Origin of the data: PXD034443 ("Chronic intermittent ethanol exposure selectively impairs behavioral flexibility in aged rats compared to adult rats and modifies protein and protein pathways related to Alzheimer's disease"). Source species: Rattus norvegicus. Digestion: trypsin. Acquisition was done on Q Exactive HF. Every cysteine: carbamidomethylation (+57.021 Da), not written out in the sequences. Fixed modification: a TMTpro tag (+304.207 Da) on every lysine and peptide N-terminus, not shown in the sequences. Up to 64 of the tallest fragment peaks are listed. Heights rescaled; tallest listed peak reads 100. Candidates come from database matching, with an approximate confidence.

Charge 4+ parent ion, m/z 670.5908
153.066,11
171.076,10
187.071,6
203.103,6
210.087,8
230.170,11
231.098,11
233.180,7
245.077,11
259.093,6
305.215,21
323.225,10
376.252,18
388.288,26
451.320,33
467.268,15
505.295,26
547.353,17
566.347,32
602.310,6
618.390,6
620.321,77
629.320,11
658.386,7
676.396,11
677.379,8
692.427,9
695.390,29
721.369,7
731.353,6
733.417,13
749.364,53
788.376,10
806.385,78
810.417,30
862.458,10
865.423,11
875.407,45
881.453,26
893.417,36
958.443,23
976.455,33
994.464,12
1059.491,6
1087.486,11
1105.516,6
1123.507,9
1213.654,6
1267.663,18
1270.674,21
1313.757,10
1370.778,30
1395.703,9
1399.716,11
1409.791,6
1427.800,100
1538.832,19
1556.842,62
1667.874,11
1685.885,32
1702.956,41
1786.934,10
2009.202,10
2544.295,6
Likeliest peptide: AEDEGSTEEGGKADEDK - very high, 99%
Modifications: only the fixed ones
Chemical formula: C92[13C]21H182N22[15N]6O45
Calculated mass: 2678.3340 Da
Matched intensity: 75%
Bond coverage: 16 of 16
From protein: Transcription elongation factor A like 5 (Tceal5, M0RDJ7)
Species: Rattus norvegicus
Peak annotations: 451.320: y(1) | 566.347: y(2) | 695.390: y(3) | 810.417: y(4) | 881.453: y(5) | 1313.757: y(6) | 1370.778: y(7) | 1427.800: y(8) | 1556.842: y(9) | 1685.885: y(10) | 1786.934: y(11) | 376.252: b(1) | 505.295: b(2) | 620.321: b(3) | 749.364: b(4) | 806.385: b(5) | 893.417: b(6) | 994.464: b(7) | 1123.507: b(8) | 677.379: y(3)-H2O | 1409.791: y(8)-H2O | 1538.832: y(9)-H2O | 1667.874: y(10)-H2O | 602.310: b(3)-H2O | 731.353: b(4)-H2O | 788.376: b(5)-H2O | 875.407: b(6)-H2O | 976.455: b(7)-H2O | 721.369: a(4) | 865.423: a(6) | 187.071: internal-EG | 203.103: internal-TE-CO | 231.098: internal-TE | 245.077: internal-ED | 259.093: internal-EE | 547.353: internal-GGK | 618.390: internal-GGKA | 676.396: internal-EGGK | 305.215: cleaved tag